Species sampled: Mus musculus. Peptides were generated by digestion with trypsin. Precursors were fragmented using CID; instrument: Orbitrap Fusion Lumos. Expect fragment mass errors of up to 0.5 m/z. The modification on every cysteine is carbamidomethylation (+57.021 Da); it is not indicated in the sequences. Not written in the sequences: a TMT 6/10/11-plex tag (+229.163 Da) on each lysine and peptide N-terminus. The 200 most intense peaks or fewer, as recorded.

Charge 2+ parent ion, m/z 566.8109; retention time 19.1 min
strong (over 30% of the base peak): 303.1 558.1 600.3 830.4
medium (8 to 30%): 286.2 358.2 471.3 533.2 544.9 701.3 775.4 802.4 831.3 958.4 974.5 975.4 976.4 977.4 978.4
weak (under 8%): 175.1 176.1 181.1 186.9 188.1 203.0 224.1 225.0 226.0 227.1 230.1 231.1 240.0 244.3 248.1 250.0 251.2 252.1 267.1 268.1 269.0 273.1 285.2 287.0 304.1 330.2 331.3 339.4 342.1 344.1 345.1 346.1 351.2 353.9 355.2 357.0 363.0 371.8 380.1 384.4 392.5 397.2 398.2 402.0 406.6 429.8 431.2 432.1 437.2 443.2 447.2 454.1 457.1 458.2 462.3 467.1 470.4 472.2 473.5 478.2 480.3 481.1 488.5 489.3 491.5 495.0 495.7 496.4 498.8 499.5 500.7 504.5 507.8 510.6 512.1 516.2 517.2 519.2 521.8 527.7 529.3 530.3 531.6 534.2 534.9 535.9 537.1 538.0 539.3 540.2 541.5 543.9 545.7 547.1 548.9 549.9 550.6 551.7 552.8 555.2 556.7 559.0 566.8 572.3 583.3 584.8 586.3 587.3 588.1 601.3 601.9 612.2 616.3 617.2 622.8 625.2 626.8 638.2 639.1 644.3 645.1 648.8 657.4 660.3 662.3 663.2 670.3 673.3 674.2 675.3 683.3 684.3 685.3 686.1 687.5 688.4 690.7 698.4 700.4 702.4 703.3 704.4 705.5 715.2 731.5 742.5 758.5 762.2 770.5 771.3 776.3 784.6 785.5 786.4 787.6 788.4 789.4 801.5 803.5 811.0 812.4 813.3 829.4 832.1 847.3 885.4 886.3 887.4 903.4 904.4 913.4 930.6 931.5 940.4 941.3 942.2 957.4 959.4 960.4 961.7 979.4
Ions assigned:
b3	600.3
precursor-H2O++	558.1
y4	533.2
y6	775.4
b6	958.4
b1	358.2
b4	701.3
b2	471.3
y2-H2O	286.2
b5	829.4
y2	304.1
b5-NH3	812.4
a1	330.2
y1	175.1
b6 iso1	959.4
y4++	267.1
b5-NH3 iso1	813.3
b4-H2O	683.3
y5	662.3
b3 iso1	601.3
y6 iso1	776.3
y4-NH3	516.2
y5-H2O	644.3
b4 iso1	702.4
y4 iso1	534.2
b2 iso1	472.2
y4-NH3 iso1	517.2
y5 iso1	663.2
b4-H2O iso1	684.3
Shortlist: {"QIETQER": "uncertain", "QLETEQR": "uncertain"}
Precursor neutral mass: 1131.607 Da